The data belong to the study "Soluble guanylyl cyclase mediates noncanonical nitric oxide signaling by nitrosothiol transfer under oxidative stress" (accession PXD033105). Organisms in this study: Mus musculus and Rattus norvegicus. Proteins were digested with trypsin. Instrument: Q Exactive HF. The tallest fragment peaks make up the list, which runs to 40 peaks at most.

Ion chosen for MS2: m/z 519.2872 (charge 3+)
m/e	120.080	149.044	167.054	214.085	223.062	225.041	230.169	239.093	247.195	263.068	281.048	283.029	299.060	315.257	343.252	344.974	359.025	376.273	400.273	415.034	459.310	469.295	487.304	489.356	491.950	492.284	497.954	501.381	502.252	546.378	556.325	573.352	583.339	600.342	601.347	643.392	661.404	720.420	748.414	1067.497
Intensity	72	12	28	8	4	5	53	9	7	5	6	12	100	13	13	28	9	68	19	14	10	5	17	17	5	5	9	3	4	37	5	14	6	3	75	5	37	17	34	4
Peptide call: (+229.16)-IGSNFM(+15.99)DGLK(+229.16)
Probability correct: 0.99
Formula: C63[13C]8H116N14[15N]2O20S
Calculated mass: 1554.8482 Da
Precursor mass error: -5.4 ppm
Explained intensity: 66%
Bond coverage: 9 of 9
Measured neutral mass: 1554.840 Da
Residues the ladder does not order: none
Peak identities: imm(F) (120.080); whole tag (230.169); int M(+15.99)D (263.068); a1 (315.257); b1 (343.252); y1 (376.273); b2 (400.273); a3 (459.310); b3-H2O (469.295); b3 (487.304); y2 (489.356); parent-CH4SO^3+ (497.954); y3 (546.378); a4 (573.352); b4-H2O (583.339); b4 (601.347); y4-H2O (643.392); y4 (661.404); a5 (720.420); b5 (748.414); b8 (1067.497)